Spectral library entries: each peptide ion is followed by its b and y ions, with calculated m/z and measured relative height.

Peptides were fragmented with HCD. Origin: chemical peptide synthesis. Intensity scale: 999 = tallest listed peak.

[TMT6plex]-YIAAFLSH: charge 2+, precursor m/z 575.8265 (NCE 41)
156.077 / 839 y1
243.109 / 260 y2
356.193 / 20 y3
393.234 / 360 b1
506.318 / 350 b2
577.355 / 769 b3
648.392 / 999 b4
795.460 / 310 b5
908.544 / 40 b6

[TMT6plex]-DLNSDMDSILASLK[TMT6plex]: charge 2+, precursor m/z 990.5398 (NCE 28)
345.197 / 539 b1
376.276 / 949 y1
458.281 / 360 b2
489.360 / 390 y2
572.324 / 330 b3
576.392 / 809 y3
647.429 / 599 y4
659.356 / 190 b4
760.513 / 509 y5
774.383 / 909 b5
873.597 / 120 y6
905.424 / 160 b6
960.629 / 999 y7
1020.451 / 889 b7
1075.656 / 110 y8
1107.483 / 90 b8
1206.697 / 380 y9
1220.567 / 160 b9
1321.724 / 50 y10
1333.651 / 160 b10
1404.688 / 100 b11
1491.720 / 30 b12
1522.798 / 50 y12
1604.804 / 30 b13
1635.882 / 30 y13

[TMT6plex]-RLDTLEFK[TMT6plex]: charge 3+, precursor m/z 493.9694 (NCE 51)
193.639 / 390 b1^2+
250.181 / 40 b2^2+
307.695 / 999 b3^2+
358.219 / 80 b4^2+
376.276 / 390 y1
386.271 / 160 b1
414.761 / 20 b5^2+
479.282 / 20 b6^2+
499.355 / 70 b2
523.344 / 200 y2
614.382 / 200 b3
652.387 / 90 y3
715.430 / 40 b4
765.471 / 20 y4
828.514 / 10 b5
957.557 / 20 b6

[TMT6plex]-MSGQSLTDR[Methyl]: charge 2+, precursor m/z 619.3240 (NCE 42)
189.135 / 999 y1
304.162 / 50 y2
361.211 / 170 b1
405.209 / 30 y3
448.243 / 100 b2
505.264 / 100 b3
518.293 / 30 y4
605.325 / 130 y5
633.323 / 200 b4
720.355 / 250 b5
733.384 / 20 y6
790.405 / 50 y7
833.439 / 60 b6
877.437 / 100 y8
934.487 / 20 b7
1049.513 / 70 b8

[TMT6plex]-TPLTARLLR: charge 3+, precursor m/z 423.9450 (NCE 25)
175.119 / 869 y1
201.147 / 210 y3^2+
279.198 / 30 y4^2+
288.203 / 170 y2
314.716 / 140 y5^2+
331.218 / 999 b1
365.240 / 70 y6^2+
401.287 / 360 y3
421.782 / 50 y7^2+
428.271 / 40 b2

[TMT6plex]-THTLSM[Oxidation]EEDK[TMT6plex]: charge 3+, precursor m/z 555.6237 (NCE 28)
234.642 / 50 b2^2+
246.155 / 20 y2^2+
285.166 / 480 b3^2+
331.218 / 60 b1
341.708 / 300 b4^2+
376.276 / 569 y1
385.224 / 440 b5^2+
448.715 / 180 y5^2+
458.742 / 390 b6^2+
468.277 / 360 b2
491.303 / 999 y2
492.231 / 280 y6^2+
523.263 / 629 b7^2+
548.773 / 60 y7^2+
569.324 / 500 b3
587.784 / 310 b8^2+
599.297 / 60 y8^2+
620.345 / 979 y3
645.298 / 130 b9^2+
682.409 / 579 b4
749.388 / 809 y4
769.441 / 250 b5
896.423 / 130 y5
916.476 / 60 b6
983.455 / 240 y6
1045.519 / 30 b7

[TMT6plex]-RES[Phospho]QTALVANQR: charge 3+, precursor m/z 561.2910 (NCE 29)
175.119 / 280 y1
193.639 / 100 b1^2+
258.161 / 270 b2^2+
294.167 / 30 y5^2+
303.178 / 60 y2
341.660 / 430 b3^2+
405.689 / 70 b4^2+
417.220 / 210 y3
456.213 / 310 b5^2+
488.258 / 869 y4
491.731 / 480 b6^2+
548.273 / 979 b7^2+
587.326 / 999 y5
597.808 / 430 b8^2+
633.326 / 140 b9^2+
690.348 / 110 b10^2+
700.410 / 949 y6
754.377 / 100 b11^2+
771.447 / 729 y7
872.495 / 400 y8
1000.553 / 290 y9

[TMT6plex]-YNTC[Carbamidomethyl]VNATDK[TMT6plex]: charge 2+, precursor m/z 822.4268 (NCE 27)
376.276 / 999 y1
393.234 / 260 b1
491.303 / 90 y2
507.276 / 120 b2
592.350 / 100 y3
608.324 / 80 b3
663.387 / 70 y4
768.355 / 110 b4
777.430 / 240 y5
867.423 / 150 b5
876.499 / 70 y6
1137.577 / 70 y8
1153.551 / 30 b8
1251.620 / 100 y9
1268.578 / 320 b9

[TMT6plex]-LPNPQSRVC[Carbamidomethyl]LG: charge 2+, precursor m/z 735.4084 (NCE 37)
343.254 / 410 b1
349.154 / 10 y3
440.307 / 10 b2
458.737 / 20 y8^2+
511.801 / 40 b7^2+
554.350 / 130 b3
564.285 / 10 y10^2+
604.324 / 20 y5
641.350 / 20 b9^2+
691.356 / 40 y6
779.461 / 30 b5
819.414 / 20 y7
866.493 / 10 b6
916.467 / 220 y8
1030.510 / 50 y9
1127.563 / 999 y10

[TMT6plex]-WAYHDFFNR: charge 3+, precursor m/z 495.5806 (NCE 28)
175.119 / 82 y1
289.162 / 49 y2
394.208 / 344 b4^2+
416.250 / 65 b1
418.196 / 459 y6^2+
436.230 / 246 y3
451.722 / 901 b5^2+
487.287 / 475 b2
499.728 / 33 y7^2+
525.256 / 147 b6^2+
535.246 / 33 y8^2+
583.299 / 573 y4
598.790 / 33 b7^2+
650.350 / 966 b3
655.811 / 33 b8^2+
698.326 / 999 y5
835.385 / 115 y6

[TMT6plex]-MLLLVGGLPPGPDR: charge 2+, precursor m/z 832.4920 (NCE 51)
175.119 / 420 y1
361.211 / 999 b1
387.199 / 40 y3
444.220 / 40 y4
474.295 / 679 b2
541.273 / 80 y5
587.379 / 450 b3
638.326 / 90 y6
700.463 / 200 b4
799.531 / 40 b5
856.553 / 40 b6
865.453 / 20 y9
913.574 / 20 b7
964.521 / 20 y10

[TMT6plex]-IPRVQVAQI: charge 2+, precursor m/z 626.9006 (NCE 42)
132.102 / 100 y1
260.160 / 80 y2
331.198 / 30 y3
343.254 / 999 b1
348.242 / 80 b4^2+
412.271 / 360 b5^2+
440.307 / 20 b2
461.805 / 190 b6^2+
497.324 / 300 b7^2+
561.353 / 240 b8^2+
596.408 / 30 b3
695.477 / 60 b4
813.494 / 10 y7
823.535 / 70 b5
910.547 / 509 y8
922.604 / 50 b6
993.641 / 70 b7
1121.699 / 10 b8

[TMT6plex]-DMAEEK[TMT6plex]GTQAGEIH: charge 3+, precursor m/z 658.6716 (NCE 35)
156.077 / 999 y1
269.161 / 150 y2
345.197 / 80 b1
455.225 / 30 y4
476.238 / 30 b2
526.262 / 20 y5
547.275 / 40 b3
581.813 / 80 b6^2+
610.323 / 40 b7^2+
649.849 / 20 y10^2+
660.847 / 90 b8^2+
676.317 / 40 b4
724.876 / 160 b9^2+
760.395 / 90 b10^2+
788.906 / 190 b11^2+
805.360 / 30 b5
853.427 / 639 b12^2+
909.969 / 140 b13^2+

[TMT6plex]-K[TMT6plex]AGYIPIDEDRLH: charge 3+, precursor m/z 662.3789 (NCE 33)
156.077 / 250 y1
269.161 / 40 y2
294.218 / 50 b1^2+
329.736 / 50 b2^2+
358.247 / 250 b3^2+
425.262 / 170 y3
439.779 / 999 b4^2+
496.321 / 789 b5^2+
497.751 / 150 y8^2+
540.289 / 110 y4
544.847 / 50 b6^2+
587.428 / 40 b1
601.389 / 60 b7^2+
658.465 / 10 b2
658.903 / 210 b8^2+
669.331 / 190 y5
715.487 / 50 b3
723.424 / 70 b9^2+
780.937 / 80 b10^2+
784.358 / 160 y6
858.988 / 20 b11^2+
878.550 / 190 b4
897.442 / 90 y7
991.634 / 130 b5
994.495 / 559 y8
1107.579 / 40 y9
1398.701 / 10 y12